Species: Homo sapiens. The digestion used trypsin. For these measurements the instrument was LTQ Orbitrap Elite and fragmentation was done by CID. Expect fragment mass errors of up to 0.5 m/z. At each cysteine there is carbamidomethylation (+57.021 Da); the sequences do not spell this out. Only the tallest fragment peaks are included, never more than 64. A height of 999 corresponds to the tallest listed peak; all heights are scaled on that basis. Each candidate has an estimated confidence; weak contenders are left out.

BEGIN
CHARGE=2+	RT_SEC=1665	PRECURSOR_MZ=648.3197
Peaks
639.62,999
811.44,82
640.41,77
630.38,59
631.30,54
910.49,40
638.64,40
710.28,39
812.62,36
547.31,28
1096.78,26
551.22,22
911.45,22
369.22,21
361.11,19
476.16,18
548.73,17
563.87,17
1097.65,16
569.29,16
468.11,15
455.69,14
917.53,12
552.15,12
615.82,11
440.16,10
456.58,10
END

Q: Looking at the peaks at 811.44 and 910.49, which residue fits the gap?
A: Delta = 99.05; match: valine (V) (residue mass 99.07).

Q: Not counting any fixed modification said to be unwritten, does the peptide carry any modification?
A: Yes, namely a heavy SILAC label on K12.

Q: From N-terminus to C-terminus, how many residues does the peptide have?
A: The peptide is 12 residues long.

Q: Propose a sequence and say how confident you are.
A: QAGEVTYADAHK(+6)
Probability correct: 99%

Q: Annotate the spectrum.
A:
y5	547.31
y6	710.28
y7	811.44
y8	910.49
y10	1096.78
b4-NH3	369.22
parent-H2O(2+)	639.62
y7 13C	812.62
y8 13C	911.45
y10 13C	1097.65

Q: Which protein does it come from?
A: Serine/arginine-rich splicing factor 4 (SRSF4, Q08170), residues 126 to 137 (not unique: other genes encoding it, 1).